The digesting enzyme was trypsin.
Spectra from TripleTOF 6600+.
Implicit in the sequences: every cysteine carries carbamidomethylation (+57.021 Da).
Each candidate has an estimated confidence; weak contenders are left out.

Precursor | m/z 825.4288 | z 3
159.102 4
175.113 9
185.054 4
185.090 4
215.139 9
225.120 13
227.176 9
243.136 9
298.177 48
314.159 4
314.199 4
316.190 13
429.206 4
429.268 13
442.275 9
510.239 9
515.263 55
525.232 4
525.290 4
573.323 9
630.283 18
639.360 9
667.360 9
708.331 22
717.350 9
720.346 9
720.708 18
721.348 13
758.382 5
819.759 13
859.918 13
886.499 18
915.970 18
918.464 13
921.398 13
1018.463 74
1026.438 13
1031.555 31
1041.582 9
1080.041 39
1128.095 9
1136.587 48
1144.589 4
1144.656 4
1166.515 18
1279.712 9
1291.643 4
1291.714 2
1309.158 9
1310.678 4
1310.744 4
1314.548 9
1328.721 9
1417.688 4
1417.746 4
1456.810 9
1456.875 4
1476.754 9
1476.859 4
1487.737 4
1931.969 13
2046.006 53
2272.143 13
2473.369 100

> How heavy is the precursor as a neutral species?
2473.265 Da, i.e. (m/z − 1.00728) × 3.

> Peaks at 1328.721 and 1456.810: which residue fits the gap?
The separation is 128.089, consistent with lysine (K) at residue mass 128.095.

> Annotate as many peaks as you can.
b2-H2O (185.090); int(TL) (215.139); int(LI) (227.176); b3-H2O (298.177); b3 (316.190); b4 (429.268); y4 (515.263); y5 (630.283); y12^2 (717.350); precursor-NH3^3 (819.759); b8-H2O (886.499); y15^2 (915.970); y7 (921.398); y8 (1018.463); b9 (1041.582); y18^2 (1080.041); y19-NH3^2 (1128.095); y19^2 (1136.587); b12 (1328.721); b13 (1456.810); y16 (1931.969); y17 (2046.006); y19 (2272.143)

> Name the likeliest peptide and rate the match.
{"TTLINTLFHSSLKPYQDPNER": 0.99}

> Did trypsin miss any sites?
None were missed.